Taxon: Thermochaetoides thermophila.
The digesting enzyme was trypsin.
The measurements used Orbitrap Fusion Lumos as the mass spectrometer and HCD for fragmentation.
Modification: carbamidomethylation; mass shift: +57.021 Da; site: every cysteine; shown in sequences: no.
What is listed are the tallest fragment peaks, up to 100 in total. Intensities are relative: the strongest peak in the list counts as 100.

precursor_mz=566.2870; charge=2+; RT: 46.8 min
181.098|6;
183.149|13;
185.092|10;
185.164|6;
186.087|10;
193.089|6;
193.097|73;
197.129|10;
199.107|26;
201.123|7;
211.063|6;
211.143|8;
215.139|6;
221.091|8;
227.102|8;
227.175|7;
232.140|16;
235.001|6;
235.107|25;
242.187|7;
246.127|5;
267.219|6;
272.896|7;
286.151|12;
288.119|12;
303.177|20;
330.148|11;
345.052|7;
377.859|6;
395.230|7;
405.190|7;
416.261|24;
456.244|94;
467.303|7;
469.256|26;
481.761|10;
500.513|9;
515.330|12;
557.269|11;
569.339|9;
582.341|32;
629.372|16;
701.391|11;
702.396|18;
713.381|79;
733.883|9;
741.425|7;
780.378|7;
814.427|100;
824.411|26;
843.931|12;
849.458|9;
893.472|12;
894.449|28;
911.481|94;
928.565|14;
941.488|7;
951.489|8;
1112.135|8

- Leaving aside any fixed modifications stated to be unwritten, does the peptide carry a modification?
  None to report.

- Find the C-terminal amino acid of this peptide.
  The residue is arginine (R).

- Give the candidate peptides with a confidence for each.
  GYPTMLFFR, very high

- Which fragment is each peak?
  181.098 (int PT-H2O), 193.097 (a2), 199.107 (int PT), 221.091 (b2), 330.148 (int PTM), 456.244 (y7^2+), 469.256 (y3), 582.341 (y4), 713.381 (y5), 814.427 (y6), 893.472 (y7-H2O), 894.449 (y7-NH3), 911.481 (y7)

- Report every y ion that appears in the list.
  y3, y4, y5, y6 and y7.

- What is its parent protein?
  Thioredoxin domain-containing protein (CTHT_0038460, G0S8L0, Chaetomium thermophilum), residues 362 to 370.